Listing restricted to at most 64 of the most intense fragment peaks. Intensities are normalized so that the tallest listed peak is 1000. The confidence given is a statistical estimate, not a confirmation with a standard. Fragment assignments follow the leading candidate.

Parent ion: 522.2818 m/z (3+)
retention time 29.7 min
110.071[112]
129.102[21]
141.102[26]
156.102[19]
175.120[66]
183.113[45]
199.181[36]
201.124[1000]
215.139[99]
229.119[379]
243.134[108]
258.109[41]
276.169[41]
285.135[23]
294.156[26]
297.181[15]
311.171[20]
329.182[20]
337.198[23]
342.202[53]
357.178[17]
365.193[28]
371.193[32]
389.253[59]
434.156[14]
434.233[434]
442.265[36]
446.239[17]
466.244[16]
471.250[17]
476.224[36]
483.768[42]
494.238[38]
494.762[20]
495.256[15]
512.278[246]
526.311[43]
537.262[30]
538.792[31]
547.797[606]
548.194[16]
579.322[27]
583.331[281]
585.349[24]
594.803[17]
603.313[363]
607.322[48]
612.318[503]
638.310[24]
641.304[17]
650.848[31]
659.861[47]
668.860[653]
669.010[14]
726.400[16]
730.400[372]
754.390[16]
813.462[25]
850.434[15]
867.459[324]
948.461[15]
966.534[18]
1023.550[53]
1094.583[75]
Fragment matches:
m/z 175.120: y_1
m/z 276.169: y_2
m/z 389.253: y_3
m/z 526.311: y_4
m/z 583.331: y_5
m/z 730.400: y_6
m/z 867.459: y_7
m/z 434.233: y_7^2+
m/z 966.534: y_8
m/z 483.768: y_8^2+
m/z 1023.550: y_9
m/z 512.278: y_9^2+
m/z 1094.583: y_10
m/z 547.797: y_10^2+
m/z 612.318: y_11^2+
m/z 668.860: y_12^2+
m/z 446.239: y_12^3+
m/z 229.119: b_2
m/z 342.202: b_3
m/z 471.250: b_4
m/z 850.434: y_7-NH3
m/z 538.792: y_10-H2O^2+
m/z 603.313: y_11-H2O^2+
m/z 659.861: y_12-H2O^2+
m/z 201.124: a_2
m/z 215.139: int(LT)
m/z 243.134: int(LE)
m/z 258.109: int(EAG)
m/z 285.135: int(HF)
m/z 294.156: int(GVH)
m/z 357.178: int(EAGV)
m/z 365.193: int(AGVH)
m/z 371.193: int(LEAG)
m/z 110.071: immonium H
Potential peptides:
* DLLEAGVHFGHLTR - 99%
Modified residues: none | Elemental formula: C70H109N21O20 | Precursor error: +5.0 ppm | Explained intensity: 90% | Neutral mass: 1563.824 Da

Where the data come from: Species listed for the study: Cellulophaga lytica and Pseudosulfitobacter pseudonitzschiae. Sample conditions: material: cells from agar colonies; medium: RMAR agar (1.2% agar). The enzyme used for digestion was trypsin. Instrument: Orbitrap Exploris 480 (fragmentation by HCD).